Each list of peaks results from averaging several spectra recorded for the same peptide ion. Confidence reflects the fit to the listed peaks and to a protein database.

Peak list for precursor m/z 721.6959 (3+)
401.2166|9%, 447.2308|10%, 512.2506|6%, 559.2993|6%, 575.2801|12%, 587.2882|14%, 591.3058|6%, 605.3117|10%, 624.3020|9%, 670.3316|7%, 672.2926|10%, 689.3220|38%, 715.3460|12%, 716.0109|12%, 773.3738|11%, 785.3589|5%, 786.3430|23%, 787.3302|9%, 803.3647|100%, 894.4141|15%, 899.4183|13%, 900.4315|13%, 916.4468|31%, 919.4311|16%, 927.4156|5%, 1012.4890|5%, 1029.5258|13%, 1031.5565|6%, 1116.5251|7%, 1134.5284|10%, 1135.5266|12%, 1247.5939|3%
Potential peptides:
1. PVGFWQGFSQLLNNQGNTR	very strong, 99%
Explained intensity: 77%; Bonds covered: 9 of 18; Residues whose order the peaks leave open: P1-F4, G7-F8, S9-Q10, Q15-R19
Fragment assignments: 401.2166 -> b4; 559.2993 -> a5; 575.2801 -> y5; 587.2882 -> b5; 672.2926 -> y6-NH3; 689.3220 -> y6; 715.3460 -> b6; 716.0109 -> parent-NH3^3; 785.3589 -> y7-H2O; 786.3430 -> y7-NH3; 803.3647 -> y7; 899.4183 -> y8-NH3; 900.4315 -> y8-NH3+i; 916.4468 -> y8; 919.4311 -> b8; 1029.5258 -> y9; 1134.5284 -> b10; 1135.5266 -> b10+i; 1247.5939 -> b11

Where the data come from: Sampled organism(s): Zea mays. Fragmentation method: CID.